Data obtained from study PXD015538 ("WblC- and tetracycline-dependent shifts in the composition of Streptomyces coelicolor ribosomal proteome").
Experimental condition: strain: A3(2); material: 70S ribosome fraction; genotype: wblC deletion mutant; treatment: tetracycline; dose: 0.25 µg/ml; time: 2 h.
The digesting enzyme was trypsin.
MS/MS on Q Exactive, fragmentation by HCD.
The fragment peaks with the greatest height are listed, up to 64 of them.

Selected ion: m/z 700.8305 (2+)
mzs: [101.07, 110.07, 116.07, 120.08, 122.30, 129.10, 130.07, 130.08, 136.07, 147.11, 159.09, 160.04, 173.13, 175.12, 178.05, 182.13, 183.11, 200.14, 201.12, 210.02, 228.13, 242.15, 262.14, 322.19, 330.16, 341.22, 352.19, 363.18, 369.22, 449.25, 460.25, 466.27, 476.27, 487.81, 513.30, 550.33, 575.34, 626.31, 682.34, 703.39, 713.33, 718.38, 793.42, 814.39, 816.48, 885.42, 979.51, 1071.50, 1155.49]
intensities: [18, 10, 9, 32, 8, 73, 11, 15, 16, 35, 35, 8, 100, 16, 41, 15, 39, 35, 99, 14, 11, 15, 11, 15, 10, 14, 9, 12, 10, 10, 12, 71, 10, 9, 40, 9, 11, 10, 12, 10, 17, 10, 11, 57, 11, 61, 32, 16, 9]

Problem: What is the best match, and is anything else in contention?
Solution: SLEWATSC[Carbamidomethyl]PPPR, 99%

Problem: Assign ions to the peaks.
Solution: W immonium at 159.09, a2 at 173.13, y1 at 175.12, b2-H2O at 183.11, b2 at 201.12, b3 at 330.16, y3-NH3 at 352.19, y3 at 369.22, y4-NH3 at 449.25, y4 at 466.27, y5 at 626.31, y6 at 713.33, y7 at 814.39, y8 at 885.42, y9 at 1071.50

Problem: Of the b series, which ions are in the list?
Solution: b2 and b3.

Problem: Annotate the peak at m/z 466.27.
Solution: What appears at m/z 466.27 is y4, namely the last 4 residues (PPPR), charge 1+.

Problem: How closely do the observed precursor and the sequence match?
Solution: Calculated m/z 700.8350 implies an error of -6.4 ppm.